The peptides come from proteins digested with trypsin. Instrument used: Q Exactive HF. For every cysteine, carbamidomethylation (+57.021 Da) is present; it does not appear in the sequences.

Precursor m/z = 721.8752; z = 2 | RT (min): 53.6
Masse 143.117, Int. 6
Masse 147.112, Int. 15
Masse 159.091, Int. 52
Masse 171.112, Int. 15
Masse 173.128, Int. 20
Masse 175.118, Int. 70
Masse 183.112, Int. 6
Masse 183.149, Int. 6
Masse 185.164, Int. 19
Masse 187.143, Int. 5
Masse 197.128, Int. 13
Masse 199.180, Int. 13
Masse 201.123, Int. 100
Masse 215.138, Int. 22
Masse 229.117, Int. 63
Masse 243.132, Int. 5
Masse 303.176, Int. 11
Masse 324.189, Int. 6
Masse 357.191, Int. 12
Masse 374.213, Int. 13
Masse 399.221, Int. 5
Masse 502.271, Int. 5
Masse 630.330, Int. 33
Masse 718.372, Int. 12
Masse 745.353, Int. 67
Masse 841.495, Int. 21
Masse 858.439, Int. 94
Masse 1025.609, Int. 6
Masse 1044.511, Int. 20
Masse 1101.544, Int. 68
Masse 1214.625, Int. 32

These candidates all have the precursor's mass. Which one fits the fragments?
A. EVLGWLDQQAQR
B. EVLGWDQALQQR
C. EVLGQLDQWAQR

A.

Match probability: 99%
Interpreted peaks:
201.123,a2
858.439,y7
175.118,y1
1101.544,y9
745.353,y6
229.117,b2
159.091,Imm-W
630.330,y5
1214.625,y10
1044.511,y8
171.112,internal LG
374.213,y3
357.191,internal LGW
303.176,y2
143.117,internal LG-28
324.189,b3-18
399.221,b4
502.271,y4